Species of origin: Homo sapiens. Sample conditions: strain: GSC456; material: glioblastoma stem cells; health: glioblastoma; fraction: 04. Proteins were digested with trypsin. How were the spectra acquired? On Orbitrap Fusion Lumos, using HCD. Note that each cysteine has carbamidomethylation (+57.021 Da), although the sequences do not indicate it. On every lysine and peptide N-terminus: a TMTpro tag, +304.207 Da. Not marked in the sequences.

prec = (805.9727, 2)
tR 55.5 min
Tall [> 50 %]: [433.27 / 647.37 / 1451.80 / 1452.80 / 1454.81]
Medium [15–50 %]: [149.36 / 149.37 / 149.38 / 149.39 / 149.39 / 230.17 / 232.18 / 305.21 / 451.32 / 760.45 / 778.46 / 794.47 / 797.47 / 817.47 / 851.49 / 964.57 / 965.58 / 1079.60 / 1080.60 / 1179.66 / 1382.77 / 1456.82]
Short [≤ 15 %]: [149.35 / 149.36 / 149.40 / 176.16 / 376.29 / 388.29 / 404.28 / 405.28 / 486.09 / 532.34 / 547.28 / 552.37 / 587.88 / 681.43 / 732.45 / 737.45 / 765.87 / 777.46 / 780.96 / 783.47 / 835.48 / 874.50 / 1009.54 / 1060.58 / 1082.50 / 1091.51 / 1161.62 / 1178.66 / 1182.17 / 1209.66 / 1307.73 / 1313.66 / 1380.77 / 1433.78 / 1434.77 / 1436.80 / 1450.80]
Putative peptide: QVDIGGGQTK
Reliability: 99%
Molecular formula: C57[13C]14H121N15[15N]4O22 | Error: +1.5 ppm | Share of listed intensity explained: 33% | Bond coverage: 8 of 9 | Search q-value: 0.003 | Source protein: Endoplasmic reticulum chaperone BiP (HSPA5, P11021) | Location: 129-138 | Organism: Homo sapiens
Peak assignments:
y1 451.32
y2 552.37
y4 737.45
y5 794.47
y6 851.49
y7 964.57
y8 1079.60
y9 1178.66
b1 433.27
b2 532.34
b3 647.37
b4 760.45
b5 817.47
b6 874.50
a1 405.28
a4 732.45
intact tag 305.21
y7 isotope 965.58